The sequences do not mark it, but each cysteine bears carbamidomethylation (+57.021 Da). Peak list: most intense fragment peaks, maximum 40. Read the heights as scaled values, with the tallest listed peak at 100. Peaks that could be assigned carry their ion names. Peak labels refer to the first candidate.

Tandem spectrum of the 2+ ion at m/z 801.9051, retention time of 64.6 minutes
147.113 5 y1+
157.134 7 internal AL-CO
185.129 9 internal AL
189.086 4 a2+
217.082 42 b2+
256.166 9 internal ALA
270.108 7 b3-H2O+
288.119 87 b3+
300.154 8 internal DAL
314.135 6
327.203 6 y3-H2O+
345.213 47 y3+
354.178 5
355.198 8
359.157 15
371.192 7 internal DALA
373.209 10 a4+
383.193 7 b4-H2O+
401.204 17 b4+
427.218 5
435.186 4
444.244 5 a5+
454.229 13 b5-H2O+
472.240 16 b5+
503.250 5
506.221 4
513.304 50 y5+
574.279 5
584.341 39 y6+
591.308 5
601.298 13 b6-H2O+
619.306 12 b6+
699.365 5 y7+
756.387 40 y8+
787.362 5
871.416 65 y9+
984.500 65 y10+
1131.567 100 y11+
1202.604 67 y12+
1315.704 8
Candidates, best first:
- TDALAFIDGDAPAPTK (99%)
Modified residues: none | Calculated mass: 1601.7937 Da | Mass error: +1.2 ppm | Share of listed intensity explained: 91% | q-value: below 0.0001 | Protein match: Amine oxidase (SMACR_05665, A0A8S8ZLH3) | Observed mass: 1601.796 Da | Order taken from the database: T1-D2, P12-A13, P14-T15

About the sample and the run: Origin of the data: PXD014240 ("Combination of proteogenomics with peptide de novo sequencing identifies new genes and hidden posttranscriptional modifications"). Source organism: Sordaria macrospora. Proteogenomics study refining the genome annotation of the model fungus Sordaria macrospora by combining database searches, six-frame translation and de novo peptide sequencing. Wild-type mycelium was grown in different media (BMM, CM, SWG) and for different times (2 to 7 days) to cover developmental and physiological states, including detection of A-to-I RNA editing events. The sample: strain: R19027 (wild type); genotype: wild type; genome: PRJNA391581; material: mycelium; time: 7 days; medium: BMM liquid medium; method: trypsin digestion, pH 8. Proteolytic enzyme: trypsin.